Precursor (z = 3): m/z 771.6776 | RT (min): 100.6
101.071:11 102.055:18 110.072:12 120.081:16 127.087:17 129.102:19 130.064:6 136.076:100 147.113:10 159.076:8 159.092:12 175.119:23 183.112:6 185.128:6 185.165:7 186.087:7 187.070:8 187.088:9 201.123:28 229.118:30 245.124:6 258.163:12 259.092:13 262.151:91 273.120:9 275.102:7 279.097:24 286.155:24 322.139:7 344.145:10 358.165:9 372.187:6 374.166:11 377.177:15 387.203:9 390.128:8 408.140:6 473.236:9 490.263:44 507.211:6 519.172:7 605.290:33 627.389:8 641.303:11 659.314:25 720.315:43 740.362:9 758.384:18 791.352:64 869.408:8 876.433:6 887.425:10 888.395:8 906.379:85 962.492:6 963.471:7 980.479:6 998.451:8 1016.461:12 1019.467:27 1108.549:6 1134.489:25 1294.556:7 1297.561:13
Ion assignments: 175.12 is y1 +R | 262.15 is y2 +S | 377.18 is y3 +N[+0.9840] | 490.26 is y4 +I | 605.29 is y5 +D | 720.32 is y6 +D | 791.35 is y7 +A | 906.38 is y8 +D | 1019.47 is y9 +L | 1134.49 is y10 +D | 1297.56 is y11 +Y | 286.16 is b2 +VW | 387.20 is b3 +T | 659.31 is b6 +SGQ | 758.38 is b7 +V | 887.43 is b8 +E | 1016.46 is b9 +E | 1294.56 is b11 +YD | 245.12 is y2-NH3 | 473.24 is y4-NH3 | 641.30 is b6-H2O | 869.41 is b8-H2O | 998.45 is b9-H2O | 258.16 is a2 | 159.08 is DA-CO internal | 186.09 is GQ internal | 187.07 is DA internal | 201.12 is VE-CO internal | 229.12 is VE internal | 259.09 is EE internal | 273.12 is SGQ internal | 279.10 is YD internal | 344.15 is DLD internal | 372.19 is SGQV internal | 374.17 is TSGQ internal | 390.13 is EYD-H2O internal | 408.14 is EYD internal | 507.21 is YDLD internal | 101.07 is imm Q | 102.06 is imm E | 136.08 is imm Y | 159.09 is imm W
Candidate peptides:
* VWTSGQVEEYDLDADDIN[+0.9840]SR, high, 99%
PTMs: deamidation on N18
Molecular formula: C98H145N25O40
Calculated mass: 2312.0081 Da
Error: +1.3 ppm
Share of listed intensity explained: 83%
Bond coverage: 16 of 19
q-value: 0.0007
Taxon: Mus musculus
Stretches of unproven order: V1-W2, S4-Q6

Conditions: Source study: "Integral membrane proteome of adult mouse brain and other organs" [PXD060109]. Sample: Mus musculus. Protein cleavage by trypsin.